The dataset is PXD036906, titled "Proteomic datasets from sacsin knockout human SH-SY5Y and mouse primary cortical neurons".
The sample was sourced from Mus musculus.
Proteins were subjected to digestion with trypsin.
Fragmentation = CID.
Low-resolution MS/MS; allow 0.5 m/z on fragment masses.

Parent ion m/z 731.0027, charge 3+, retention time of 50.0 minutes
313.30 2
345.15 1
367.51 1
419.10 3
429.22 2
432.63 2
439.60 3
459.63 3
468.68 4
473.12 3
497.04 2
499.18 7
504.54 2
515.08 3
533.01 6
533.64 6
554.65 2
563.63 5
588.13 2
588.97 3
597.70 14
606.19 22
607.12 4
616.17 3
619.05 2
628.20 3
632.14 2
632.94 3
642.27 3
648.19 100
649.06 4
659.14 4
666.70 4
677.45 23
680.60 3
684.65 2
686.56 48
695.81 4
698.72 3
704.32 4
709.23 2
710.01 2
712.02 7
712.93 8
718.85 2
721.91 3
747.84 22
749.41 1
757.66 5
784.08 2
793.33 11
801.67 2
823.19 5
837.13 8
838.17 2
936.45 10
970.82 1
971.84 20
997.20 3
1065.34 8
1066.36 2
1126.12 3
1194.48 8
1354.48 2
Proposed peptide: [+229.1629]-EYEATLEEC[+57.0215]C[+57.0215]AK[+229.1629]DD
Confidence: 0.99
Mods: a TMT 6/10/11-plex tag on the N-terminus, carbamidomethylation on C9, carbamidomethylation on C10 and a TMT 6/10/11-plex tag on K12; Precursor error: +0.0 ppm; Intensity explained: 39%; Backbone bonds with an ion: 8 of 13; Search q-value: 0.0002; Protein: Albumin (ALB, P02769); Measured neutral mass: 2189.986 Da; Specificity: one end was not made by the enzyme; Stretches of unproven order: E1-T5
What each peak is:
313.30 2 ?
345.15 1 ?
367.51 1 ?
419.10 3 y5 2+
429.22 2 ?
432.63 2 ?
439.60 3 ?
459.63 3 ?
468.68 4 ?
473.12 3 ?
497.04 2 ?
499.18 7 y6 2+
504.54 2 ?
515.08 3 ?
533.01 6 ?
533.64 6 ?
554.65 2 ?
563.63 5 y7 2+
588.13 2 y3-H2O
588.97 3 ?
597.70 14 b8 2+
606.19 22 y3
607.12 4 y3 M+1
616.17 3 ?
619.05 2 ?
628.20 3 y8 2+
632.14 2 ?
632.94 3 ?
642.27 3 ?
648.19 100 ?
649.06 4 ?
659.14 4 y4-H2O
666.70 4 ?
677.45 23 y4 or b9 2+
680.60 3 ?
684.65 2 y9 2+
686.56 48 ?
695.81 4 ?
698.72 3 ?
704.32 4 b4-H2O
709.23 2 ?
710.01 2 ?
712.02 7 ?
712.93 8 ?
718.85 2 ?
721.91 3 ?
747.84 22 ?
749.41 1 ?
757.66 5 b10 2+
784.08 2 ?
793.33 11 b11 2+
801.67 2 ?
823.19 5 b5
837.13 8 y5
838.17 2 y5 M+1
936.45 10 b6
970.82 1 ?
971.84 20 b12 2+
997.20 3 y6
1065.34 8 b7
1066.36 2 b7 M+1
1126.12 3 ?
1194.48 8 b8
1354.48 2 b9